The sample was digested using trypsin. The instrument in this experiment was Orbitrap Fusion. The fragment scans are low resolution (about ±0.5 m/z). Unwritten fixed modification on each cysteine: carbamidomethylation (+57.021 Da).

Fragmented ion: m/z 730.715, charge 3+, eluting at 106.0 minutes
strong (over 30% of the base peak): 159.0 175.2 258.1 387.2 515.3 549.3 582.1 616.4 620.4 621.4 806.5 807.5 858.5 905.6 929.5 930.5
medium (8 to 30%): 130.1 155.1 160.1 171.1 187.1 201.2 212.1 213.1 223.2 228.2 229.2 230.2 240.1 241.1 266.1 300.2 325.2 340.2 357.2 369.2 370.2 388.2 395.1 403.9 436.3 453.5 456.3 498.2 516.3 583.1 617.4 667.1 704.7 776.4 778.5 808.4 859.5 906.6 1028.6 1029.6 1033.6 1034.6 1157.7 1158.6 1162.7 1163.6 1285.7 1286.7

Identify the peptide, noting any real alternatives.
HQGLLAWVQEVAELTQPDR (secure)

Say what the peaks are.
159.0 -> imm. W; 175.2 -> y1+; 258.1 -> y4++; 369.2 -> y3-H2O+; 370.2 -> y3-NH3+; 387.2 -> y3+; 388.2 -> y3+ isotope; 403.9 -> b7++; 436.3 -> b4+; 453.5 -> b8++; 515.3 -> y4+; 516.3 -> y4+ isotope; 549.3 -> b5+; 582.1 -> b10++; 616.4 -> y5+; 617.4 -> y5+ isotope; 620.4 -> b6+; 621.4 -> b6+ isotope; 667.1 -> b12++; 778.5 -> a7+; 806.5 -> b7+; 807.5 -> b7+ isotope; 858.5 -> y7+; 905.6 -> b8+; 906.6 -> b8+ isotope; 929.5 -> y8+; 930.5 -> y8+ isotope; 1028.6 -> y9+; 1033.6 -> b9+; 1034.6 -> b9+ isotope; 1157.7 -> y10+; 1162.7 -> b10+; 1285.7 -> y11+; 1286.7 -> y11+ isotope

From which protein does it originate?
Phosphoenolpyruvate carboxykinase [GTP] (pckG, A0QP32), residues 16 to 34.

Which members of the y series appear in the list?
y1, y3, y4, y5, y7, y8, y9, y10 and y11.

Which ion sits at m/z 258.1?
The ion y4++ gives the peak at m/z 258.1; it corresponds to the last 4 residues (QPDR), charge 2+.